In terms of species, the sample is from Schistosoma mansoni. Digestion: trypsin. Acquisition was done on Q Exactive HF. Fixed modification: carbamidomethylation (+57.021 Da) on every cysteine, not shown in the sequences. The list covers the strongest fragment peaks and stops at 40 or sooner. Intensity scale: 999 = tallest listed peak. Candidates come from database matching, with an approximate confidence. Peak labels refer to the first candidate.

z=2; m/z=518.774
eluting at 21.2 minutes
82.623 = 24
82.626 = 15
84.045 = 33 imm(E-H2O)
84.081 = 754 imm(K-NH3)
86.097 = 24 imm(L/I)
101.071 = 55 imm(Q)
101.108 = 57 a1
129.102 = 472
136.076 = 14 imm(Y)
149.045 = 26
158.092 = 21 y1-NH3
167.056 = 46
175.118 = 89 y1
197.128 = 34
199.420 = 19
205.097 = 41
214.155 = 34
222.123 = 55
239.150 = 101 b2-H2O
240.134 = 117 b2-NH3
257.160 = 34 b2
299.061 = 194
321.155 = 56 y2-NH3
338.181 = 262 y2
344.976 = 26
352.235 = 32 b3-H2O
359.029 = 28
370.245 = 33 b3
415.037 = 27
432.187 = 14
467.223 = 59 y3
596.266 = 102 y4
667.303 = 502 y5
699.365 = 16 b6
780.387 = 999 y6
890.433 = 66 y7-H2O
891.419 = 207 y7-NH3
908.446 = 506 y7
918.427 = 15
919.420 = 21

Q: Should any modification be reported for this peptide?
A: No, none.

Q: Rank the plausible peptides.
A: KQIAEEYR
Confidence in the match: almost certain

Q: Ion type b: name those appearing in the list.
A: b2, b3 and b6.

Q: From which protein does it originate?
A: 14-3-3 protein homolog 1 (Q26540), residues 87 to 94; it is shared, with other genes numbering 1.

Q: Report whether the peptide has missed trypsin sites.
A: Missed after K1; count 1.

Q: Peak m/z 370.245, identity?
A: Ion b3 is the peak at m/z 370.245: the first 3 residues (KQI), charge 1+.